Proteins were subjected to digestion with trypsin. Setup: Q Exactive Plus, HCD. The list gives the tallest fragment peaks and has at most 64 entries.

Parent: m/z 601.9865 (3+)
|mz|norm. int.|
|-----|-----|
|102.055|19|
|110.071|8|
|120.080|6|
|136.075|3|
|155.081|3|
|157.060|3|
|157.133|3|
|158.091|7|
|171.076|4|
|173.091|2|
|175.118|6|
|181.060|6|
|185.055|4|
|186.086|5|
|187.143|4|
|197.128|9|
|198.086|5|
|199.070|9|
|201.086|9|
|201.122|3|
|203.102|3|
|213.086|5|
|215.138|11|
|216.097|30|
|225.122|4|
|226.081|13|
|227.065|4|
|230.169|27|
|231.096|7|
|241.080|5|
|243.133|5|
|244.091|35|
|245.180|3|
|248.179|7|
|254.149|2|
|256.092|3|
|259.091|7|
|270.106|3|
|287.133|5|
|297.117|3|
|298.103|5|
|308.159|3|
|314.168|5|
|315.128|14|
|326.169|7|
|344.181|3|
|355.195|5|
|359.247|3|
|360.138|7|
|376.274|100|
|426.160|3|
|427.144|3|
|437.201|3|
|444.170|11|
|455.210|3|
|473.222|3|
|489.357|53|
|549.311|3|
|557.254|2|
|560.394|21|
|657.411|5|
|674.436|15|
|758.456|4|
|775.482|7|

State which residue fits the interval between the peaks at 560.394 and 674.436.
Spacing 114.042 -> asparagine (N), residue mass 114.043.

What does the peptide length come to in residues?
A total of 14 residues.

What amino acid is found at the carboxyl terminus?
Lysine [K].

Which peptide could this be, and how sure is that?
NEAELTEELTNAIK[TMT6plex] 99%

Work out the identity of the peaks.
{"y1": 376.274, "y2": 489.357, "y2^2": 245.180, "y3": 560.394, "y4": 674.436, "y5": 775.482, "b2": 244.091, "b3": 315.128, "b4": 444.170, "b5": 557.254, "y1-17": 359.247, "y4-17": 657.411, "y5-17": 758.456, "b2-18": 226.081, "b2-17": 227.065, "b3-18": 297.117, "b3-17": 298.103, "b4-18": 426.160, "b4-17": 427.144, "a2": 216.097, "a3": 287.133, "int NA-28": 158.091, "int EA-28": 173.091, "int NA": 186.086, "int LT-28": 187.143, "int LT-18": 197.128, "int EA": 201.086, "int TE-28": 203.102, "int TE-18": 213.086, "int LT": 215.138, "int EL-18": 225.122, "int TE": 231.096, "int EE-18": 241.080, "int EL": 243.133, "int EE": 259.091, "int AEL": 314.168, "int ELT-18": 326.169, "int ELT": 344.181, "int TEE": 360.138, "int ELTE": 473.222, "E immonium": 102.055, "whole tag": 230.169}

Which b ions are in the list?
b2, b3, b4 and b5.

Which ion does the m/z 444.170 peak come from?
The signal at m/z 444.170 is annotated b4: the first 4 residues (NEAE), charge 1+.

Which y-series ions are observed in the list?
y1, y2, y3, y4 and y5.